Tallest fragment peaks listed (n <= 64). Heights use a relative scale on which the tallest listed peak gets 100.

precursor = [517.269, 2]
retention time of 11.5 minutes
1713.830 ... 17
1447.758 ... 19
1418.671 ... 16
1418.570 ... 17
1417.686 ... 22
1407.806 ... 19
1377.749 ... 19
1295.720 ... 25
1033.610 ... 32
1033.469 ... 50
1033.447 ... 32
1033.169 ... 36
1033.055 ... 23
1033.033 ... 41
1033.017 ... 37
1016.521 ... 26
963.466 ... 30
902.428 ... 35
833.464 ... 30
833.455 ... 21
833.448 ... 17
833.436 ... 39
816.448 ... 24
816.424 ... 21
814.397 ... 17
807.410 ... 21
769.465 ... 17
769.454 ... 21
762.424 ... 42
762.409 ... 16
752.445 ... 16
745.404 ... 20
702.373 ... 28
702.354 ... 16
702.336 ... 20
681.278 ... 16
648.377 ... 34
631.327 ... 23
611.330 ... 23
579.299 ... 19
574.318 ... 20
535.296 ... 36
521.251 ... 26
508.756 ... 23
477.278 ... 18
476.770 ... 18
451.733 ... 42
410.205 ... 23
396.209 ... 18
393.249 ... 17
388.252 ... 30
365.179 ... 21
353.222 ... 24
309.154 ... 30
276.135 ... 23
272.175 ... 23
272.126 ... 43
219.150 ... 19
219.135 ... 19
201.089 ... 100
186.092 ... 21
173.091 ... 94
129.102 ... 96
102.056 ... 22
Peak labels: y3 = 388.252; y4 = 535.296; y5 = 648.377; y6 = 762.424; y7 = 833.455; b2 = 201.089; b3 = 272.126; b8 = 902.428; b8^2 = 451.733; y6-17 = 745.404; y7-64 = 769.465; y7-17 = 816.424; a2 = 173.091; prec-17^2 = 508.756; immonium E = 102.056
Ranked matches:
1) AEANLM[Oxidation]KQL, probability 99%
Formula: C43H76N12O15S
Monoisotopic mass: 1032.5274 Da
Share of listed intensity explained: 32%
Bond coverage: 6 of 8
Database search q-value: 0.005
From protein: Tyrosine-protein kinase Lck (LCK, P06239)
Protein's organism: Homo sapiens
Precursor neutral mass: 1032.523 Da
Order not shown by the fragments: A1-E2, K7-Q8

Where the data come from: This one is from Homo sapiens. Sample conditions: run type: fraction series; strain: IHW09084; material: HLA-homozygous B lymphoblastoid cells; medium: RPMI with 15% fetal bovine serum and sodium pyruvate; extract: HLA-DQ-bound peptides (SPVL3 antibody affinity eluate); fraction: RP-HPLC fraction 20. Digestion: none; peptides measured without protease treatment. The instrument used was TripleTOF 5600.